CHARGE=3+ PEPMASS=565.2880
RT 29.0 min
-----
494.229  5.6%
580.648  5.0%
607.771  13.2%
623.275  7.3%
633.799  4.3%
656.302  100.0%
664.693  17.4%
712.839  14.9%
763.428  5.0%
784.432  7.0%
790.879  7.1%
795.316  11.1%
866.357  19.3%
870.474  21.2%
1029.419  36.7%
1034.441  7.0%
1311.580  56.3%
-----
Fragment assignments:
- 656.302: y11(2+)
- 1311.580: y11
- 1029.419: y9
- 866.357: y8
- 712.839: y12(2+)
- 607.771: y10(2+)
- 795.316: y7
- 623.275: y5
- 790.879: y14(2+)
- 494.229: y4
Proposed peptide: LGVIPK[+57.0215]YAGDESEMK
Match probability: 0.90
Elemental formula: C74H120N18O25S
Error: +1.7 ppm
Share of listed intensity explained: 80%
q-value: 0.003
Observed mass: 1692.842 Da
Residues whose order the peaks leave open: G2-V3, G9-D10, S12-K15

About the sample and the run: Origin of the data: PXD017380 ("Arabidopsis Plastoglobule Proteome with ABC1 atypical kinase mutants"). Organism of origin: Arabidopsis thaliana. Sample details: strain: Col-0; time: 2.5 weeks growth; medium: soil, 16 hour photoperiod. Enzyme: trypsin. The mass spectrometer was Q Exactive.